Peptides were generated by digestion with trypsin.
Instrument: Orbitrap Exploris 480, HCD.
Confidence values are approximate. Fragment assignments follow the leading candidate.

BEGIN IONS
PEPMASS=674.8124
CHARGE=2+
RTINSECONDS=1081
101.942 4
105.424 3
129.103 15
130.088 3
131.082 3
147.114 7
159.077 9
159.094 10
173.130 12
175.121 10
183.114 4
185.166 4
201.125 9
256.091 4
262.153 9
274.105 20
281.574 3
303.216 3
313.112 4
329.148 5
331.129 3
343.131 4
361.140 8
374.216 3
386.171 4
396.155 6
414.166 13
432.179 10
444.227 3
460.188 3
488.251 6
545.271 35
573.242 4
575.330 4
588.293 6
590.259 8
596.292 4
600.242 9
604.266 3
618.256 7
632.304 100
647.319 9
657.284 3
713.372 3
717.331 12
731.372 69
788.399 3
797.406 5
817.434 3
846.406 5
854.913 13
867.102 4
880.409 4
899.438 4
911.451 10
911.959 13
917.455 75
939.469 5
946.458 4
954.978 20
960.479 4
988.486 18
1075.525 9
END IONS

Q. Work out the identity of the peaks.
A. a2 (131.082), b2 (159.077), W immonium (159.094), y1 (175.121), b3-H2O (256.091), y2 (262.153), b3 (274.105), int(GDSA) (331.129), b4-H2O (343.131), b4 (361.140), b5-H2O (414.166), b5 (432.179), int(SAWV) (444.227), int(DSAW) (460.188), y4 (488.251), y5 (545.271), a6 (590.259), b6-H2O (600.242), b6 (618.256), y6 (632.304), y7-H2O (713.372), b7 (717.331), y7 (731.372), y8-H2O (899.438), y8 (917.455), y9 (988.486), y10 (1075.525)

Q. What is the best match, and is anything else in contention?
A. TGDSAWVSGPESR (0.99)

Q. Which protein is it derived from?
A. Riboflavin biosynthesis protein RibD (ribD, A0A4P6I4N3, Solidesulfovibrio carbinolicus), residues 170 to 182.

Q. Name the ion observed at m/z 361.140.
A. The peak at m/z 361.140 comes from b4, that is, the first 4 residues (TGDS), charge 1+.